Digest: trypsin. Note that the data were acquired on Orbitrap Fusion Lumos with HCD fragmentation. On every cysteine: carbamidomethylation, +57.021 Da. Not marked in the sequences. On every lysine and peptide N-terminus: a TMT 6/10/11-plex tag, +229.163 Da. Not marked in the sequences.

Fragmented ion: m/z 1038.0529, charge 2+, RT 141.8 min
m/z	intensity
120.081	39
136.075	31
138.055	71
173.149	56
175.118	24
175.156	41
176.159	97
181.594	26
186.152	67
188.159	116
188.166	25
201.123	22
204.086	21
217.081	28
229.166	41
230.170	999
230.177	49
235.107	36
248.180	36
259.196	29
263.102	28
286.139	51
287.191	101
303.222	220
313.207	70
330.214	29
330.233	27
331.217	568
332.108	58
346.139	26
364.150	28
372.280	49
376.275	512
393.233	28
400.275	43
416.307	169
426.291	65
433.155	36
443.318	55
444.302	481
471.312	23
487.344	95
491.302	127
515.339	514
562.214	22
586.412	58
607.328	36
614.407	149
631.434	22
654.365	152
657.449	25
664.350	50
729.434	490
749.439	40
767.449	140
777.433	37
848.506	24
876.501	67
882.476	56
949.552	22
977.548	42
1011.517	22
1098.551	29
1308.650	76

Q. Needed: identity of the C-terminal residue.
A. K (lysine).

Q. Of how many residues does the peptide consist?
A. It contains 14 residues.

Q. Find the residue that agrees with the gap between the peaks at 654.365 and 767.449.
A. Gap of 113.084 observed, consistent with residue mass 113.084 for leucine or isoleucine (L/I).

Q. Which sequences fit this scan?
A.
1) TIAVDFTSEDIYDK, 99%

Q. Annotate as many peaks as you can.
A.
120.081	immonium F
136.075	immonium Y
217.081	internal SE
230.170	whole tag
235.107	internal DF-CO
263.102	internal DF
286.139	internal AVD
303.222	a1
331.217	b1
332.108	internal SED
346.139	internal DFT-H2O
364.150	internal DFT
376.275	y1
416.307	a2
426.291	b2-H2O
433.155	internal TSED
444.302	b2
487.344	a3
491.302	y2
515.339	b3
586.412	a4
614.407	b4
654.365	y3
729.434	b5
749.439	y4-H2O
767.449	y4
848.506	a6
876.501	b6
882.476	y5
949.552	a7
977.548	b7
1011.517	y6
1098.551	y7
1308.650	b10

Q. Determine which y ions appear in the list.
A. y1, y2, y3, y4, y5, y6 and y7.